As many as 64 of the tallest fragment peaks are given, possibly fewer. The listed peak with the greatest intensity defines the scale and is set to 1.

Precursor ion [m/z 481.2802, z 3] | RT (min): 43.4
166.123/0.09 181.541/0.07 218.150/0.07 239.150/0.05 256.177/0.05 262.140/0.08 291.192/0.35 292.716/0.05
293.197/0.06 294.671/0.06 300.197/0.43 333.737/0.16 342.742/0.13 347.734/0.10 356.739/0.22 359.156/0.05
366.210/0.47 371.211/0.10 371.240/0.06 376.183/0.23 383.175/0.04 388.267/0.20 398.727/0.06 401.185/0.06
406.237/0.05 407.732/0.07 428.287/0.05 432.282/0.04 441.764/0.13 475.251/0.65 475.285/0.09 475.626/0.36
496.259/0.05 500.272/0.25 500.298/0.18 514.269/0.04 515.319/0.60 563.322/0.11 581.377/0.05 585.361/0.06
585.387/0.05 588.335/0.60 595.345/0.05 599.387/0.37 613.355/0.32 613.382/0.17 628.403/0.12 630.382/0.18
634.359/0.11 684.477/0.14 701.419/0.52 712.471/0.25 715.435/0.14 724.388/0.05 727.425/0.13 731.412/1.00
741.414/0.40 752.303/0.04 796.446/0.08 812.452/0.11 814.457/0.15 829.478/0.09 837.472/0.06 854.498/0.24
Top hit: KIEELQLIVNDK
Match confidence: near certain
Mods: none
Formula: C64H112N16O21
Mass error: -0.0 ppm
Share of listed intensity explained: 35%
Bond coverage: 7 of 11
Protein: 26S proteasome regulatory subunit 8 (PSMC5, P62195)
Species: Homo sapiens
Precursor neutral mass: 1440.819 Da
Ions assigned:
y2 262.140
y5^2 294.671
y3-NH3 359.156
b6^2 371.211
y3 376.183
y7-H2O^2 406.237
y4 475.251
b4 500.272
a5 585.361
y5 588.335
b5-H2O 595.345
b5 613.355
y6 701.419
b6-NH3 724.388
b6 741.414
y7-NH3 812.452
y7 829.478
b7-NH3 837.472
b7 854.498

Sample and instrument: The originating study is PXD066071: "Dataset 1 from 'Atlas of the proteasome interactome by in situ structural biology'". Sample source (organism): Homo sapiens. Cells crosslinked with SDA and UV, streptavidin pull-down, TEV elution, digestion; peptides fractionated by size exclusion (Superdex 30) then SCX; Orbitrap Eclipse, BoxCar acquisition, optional FAIMS. Experimental condition: treatment: in situ SDA crosslinking with UV; fraction: SEC fraction 9. Protease for the digest: trypsin. The instrument was Orbitrap Eclipse.